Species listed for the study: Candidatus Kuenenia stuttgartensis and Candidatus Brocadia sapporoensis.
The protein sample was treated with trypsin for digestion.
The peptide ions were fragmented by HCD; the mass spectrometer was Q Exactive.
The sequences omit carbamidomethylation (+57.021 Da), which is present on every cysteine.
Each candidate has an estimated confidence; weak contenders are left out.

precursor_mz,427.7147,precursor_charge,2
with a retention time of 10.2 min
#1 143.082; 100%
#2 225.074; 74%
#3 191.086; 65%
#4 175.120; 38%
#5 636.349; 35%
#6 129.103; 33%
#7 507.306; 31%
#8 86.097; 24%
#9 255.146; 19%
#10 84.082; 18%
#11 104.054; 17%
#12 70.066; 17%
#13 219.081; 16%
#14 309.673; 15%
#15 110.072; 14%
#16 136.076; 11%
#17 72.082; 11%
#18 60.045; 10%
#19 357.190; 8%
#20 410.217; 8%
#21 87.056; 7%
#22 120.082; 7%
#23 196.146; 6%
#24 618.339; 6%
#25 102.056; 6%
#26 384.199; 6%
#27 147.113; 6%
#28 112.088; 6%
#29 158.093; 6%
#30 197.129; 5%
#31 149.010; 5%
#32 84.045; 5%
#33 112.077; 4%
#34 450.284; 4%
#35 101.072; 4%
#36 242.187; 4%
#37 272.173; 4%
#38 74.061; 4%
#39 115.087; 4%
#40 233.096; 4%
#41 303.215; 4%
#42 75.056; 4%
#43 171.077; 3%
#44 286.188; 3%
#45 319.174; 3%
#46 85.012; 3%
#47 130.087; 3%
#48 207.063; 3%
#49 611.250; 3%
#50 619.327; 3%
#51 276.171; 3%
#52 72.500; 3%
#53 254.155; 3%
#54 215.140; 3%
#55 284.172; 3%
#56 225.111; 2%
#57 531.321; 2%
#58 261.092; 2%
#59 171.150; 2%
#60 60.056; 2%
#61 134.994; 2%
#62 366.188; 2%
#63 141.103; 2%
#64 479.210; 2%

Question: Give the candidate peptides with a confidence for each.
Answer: SMEGFKR, probability 99%

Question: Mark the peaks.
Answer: 60.045 = a1, 84.045 = Imm-E-H2O, 84.082 = Imm-K-NH3, 102.056 = Imm-E, 104.054 = Imm-M, 112.088 = Imm-R-NH3, 120.082 = Imm-F, 158.093 = y1-NH3, 175.120 = y1, 191.086 = a2, 219.081 = b2, 254.155 = y4++, 286.188 = y2-NH3, 303.215 = y2, 309.673 = y5-H2O++, 384.199 = y6++, 450.284 = y3, 507.306 = y4, 618.339 = y5-H2O, 619.327 = y5-NH3, 636.349 = y5

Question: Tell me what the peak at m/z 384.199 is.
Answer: Ion: y6++. m/z: 384.199. Corresponds to the last 6 residues (MEGFKR), charge 2+.

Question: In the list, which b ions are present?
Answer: b2.

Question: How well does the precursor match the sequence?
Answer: The expected m/z is 427.7131, making the error +3.8 ppm.